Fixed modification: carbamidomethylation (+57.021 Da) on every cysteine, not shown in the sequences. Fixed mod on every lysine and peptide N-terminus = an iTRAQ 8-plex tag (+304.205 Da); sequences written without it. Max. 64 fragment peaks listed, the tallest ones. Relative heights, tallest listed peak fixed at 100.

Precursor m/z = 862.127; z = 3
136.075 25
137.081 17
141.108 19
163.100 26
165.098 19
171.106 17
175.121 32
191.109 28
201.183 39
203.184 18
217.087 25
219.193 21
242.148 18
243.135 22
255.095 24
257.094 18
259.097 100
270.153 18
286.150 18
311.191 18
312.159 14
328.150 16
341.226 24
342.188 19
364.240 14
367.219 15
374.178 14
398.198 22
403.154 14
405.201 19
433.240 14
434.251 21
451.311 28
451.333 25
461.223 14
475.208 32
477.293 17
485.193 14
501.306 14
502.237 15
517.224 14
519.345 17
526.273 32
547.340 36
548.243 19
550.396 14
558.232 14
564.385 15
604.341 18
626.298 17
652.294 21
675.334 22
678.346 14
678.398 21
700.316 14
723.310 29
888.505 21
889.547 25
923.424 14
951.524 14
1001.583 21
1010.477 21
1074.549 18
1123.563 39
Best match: EIMPILMDTLISSLASSSSER
How sure: very likely
Chemical formula: C103[13C]7H190N27[15N]O38S2 | Theoretical neutral mass: 2583.3442 Da | Explained intensity: 18% | Bond coverage: 8 of 20 | Precursor neutral mass: 2583.359 Da | Order not shown by the fragments: M3-I5, M7-L10, S12-A15, S16-E20
Explained peaks:
y(1) 175.121
y(6) 652.294
y(10) 1010.477
y(11) 1123.563
b(1) 434.251
b(2) 547.340
b(5) 888.505
b(6) 1001.583
y(2)-H2O 286.150
a(2) 519.345

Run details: Species: Arachis hypogaea. The sample: run type: fraction series; material: shell; extract: high-pH reversed-phase peptide fraction; itraq channels: mixed treatment conditions. Proteins were digested with trypsin. Measured on TripleTOF 5600.